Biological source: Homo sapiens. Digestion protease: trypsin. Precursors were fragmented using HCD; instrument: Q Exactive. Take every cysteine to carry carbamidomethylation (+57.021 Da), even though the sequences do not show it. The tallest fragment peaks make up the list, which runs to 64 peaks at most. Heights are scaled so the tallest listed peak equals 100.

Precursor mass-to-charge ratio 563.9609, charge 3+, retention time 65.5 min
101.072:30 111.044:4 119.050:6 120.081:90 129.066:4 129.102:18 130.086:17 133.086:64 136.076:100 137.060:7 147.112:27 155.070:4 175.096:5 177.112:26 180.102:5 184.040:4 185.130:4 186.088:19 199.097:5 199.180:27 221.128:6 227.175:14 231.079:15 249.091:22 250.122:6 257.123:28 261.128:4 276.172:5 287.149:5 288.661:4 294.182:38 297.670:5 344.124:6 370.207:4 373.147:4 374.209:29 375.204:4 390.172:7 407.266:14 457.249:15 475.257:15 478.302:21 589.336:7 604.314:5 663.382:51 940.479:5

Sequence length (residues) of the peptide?
14 residues.

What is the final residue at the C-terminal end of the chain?
Lysine, K.

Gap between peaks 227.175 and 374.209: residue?
Subtraction gives 147.034, which matches the residue mass of methionine (M) with oxidation (147.035).

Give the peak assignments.
147.112 is y_1 +K | 294.182 is y_2 +F | 407.266 is y_3 +L | 478.302 is y_4 +A | 663.382 is y_6 +GQ | 940.479 is y_8 +NY | 227.175 is b_2 +LI | 374.209 is b_3 +M[Oxidation] | 475.257 is b_4 +T | 129.102 is y_1-18 | 130.086 is y_1-17 | 276.172 is y_2-18 | 589.336 is y_5-17 | 457.249 is b_4-18 | 604.314 is b_5-18 | 199.180 is a_2 | 185.130 is AL internal | 186.088 is GQ internal | 231.079 is M[Oxidation]T-18 internal | 249.091 is M[Oxidation]T internal | 257.123 is GQA internal | 261.128 is IM[Oxidation] internal | 370.207 is GQAL internal | 101.072 is imm Q | 120.081 is imm F | 136.076 is imm Y

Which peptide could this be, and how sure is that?
LIM[Oxidation]TFQNYGQALFK
Certainty: high

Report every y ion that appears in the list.
y1, y2, y3, y4, y6 and y8.

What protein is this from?
Extracellular serine/threonine protein kinase FAM20C (FAM20C, Q8IXL6), residues 272 to 285.